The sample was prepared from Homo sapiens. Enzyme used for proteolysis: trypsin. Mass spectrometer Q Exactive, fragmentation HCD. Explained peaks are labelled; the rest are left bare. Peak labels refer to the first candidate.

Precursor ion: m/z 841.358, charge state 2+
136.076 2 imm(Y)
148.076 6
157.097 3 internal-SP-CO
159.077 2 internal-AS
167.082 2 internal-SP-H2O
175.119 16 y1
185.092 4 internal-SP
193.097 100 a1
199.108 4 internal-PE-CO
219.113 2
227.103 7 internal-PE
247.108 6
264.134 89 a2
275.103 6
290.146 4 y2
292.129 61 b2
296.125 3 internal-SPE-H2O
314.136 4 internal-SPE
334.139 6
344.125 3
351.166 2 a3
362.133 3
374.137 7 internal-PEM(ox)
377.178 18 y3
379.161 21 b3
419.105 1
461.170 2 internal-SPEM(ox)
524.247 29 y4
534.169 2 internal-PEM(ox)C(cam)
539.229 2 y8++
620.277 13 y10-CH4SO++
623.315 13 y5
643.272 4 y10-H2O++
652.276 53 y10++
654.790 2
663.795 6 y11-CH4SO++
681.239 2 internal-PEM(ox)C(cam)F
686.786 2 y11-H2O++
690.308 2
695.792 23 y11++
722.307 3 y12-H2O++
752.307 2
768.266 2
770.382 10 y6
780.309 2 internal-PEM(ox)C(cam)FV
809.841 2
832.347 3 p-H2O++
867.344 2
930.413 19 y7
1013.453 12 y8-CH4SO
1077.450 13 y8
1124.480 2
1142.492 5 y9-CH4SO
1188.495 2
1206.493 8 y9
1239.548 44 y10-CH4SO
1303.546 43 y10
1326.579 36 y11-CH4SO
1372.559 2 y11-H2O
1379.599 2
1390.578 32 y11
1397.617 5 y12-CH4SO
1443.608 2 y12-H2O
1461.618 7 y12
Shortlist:
1. (cam)-YASPEM(ox)C(cam)FVFSDR (confidence 70%)
Measured neutral mass: 1680.701 Da